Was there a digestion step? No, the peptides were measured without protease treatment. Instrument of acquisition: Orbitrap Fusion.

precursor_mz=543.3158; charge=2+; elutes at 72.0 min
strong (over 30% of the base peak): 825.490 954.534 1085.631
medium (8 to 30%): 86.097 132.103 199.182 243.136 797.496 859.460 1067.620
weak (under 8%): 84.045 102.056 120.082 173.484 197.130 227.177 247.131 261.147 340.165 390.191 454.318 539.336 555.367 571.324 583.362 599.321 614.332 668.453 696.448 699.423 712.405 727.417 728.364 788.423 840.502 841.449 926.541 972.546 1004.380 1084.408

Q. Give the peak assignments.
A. 132.103 [y(1) +L]; 261.147 [y(2) +E]; 390.191 [y(3) +E]; 788.423 [y(6) +REL]; 859.460 [y(7) +A]; 972.546 [y(8) +L]; 227.177 [b(2) +LL]; 454.318 [b(4) +AR]; 583.362 [b(5) +E]; 696.448 [b(6) +L]; 825.490 [b(7) +E]; 954.534 [b(8) +E]; 243.136 [y(2)-H2O]; 841.449 [y(7)-H2O]; 199.182 [a(2)]; 555.367 [a(5)]; 668.453 [a(6)]; 797.496 [a(7)]; 926.541 [a(8)]; 1085.631 [precursor]; 84.045 [Imm-E-H2O]; 86.097 [Imm-L/I]; 102.056 [Imm-E]

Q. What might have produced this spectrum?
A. {"LLARELEEL": 0.99}

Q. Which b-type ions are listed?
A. b2, b4, b5, b6, b7 and b8.

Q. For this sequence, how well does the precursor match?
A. Against the calculated m/z of 543.3137, the error is +3.9 ppm.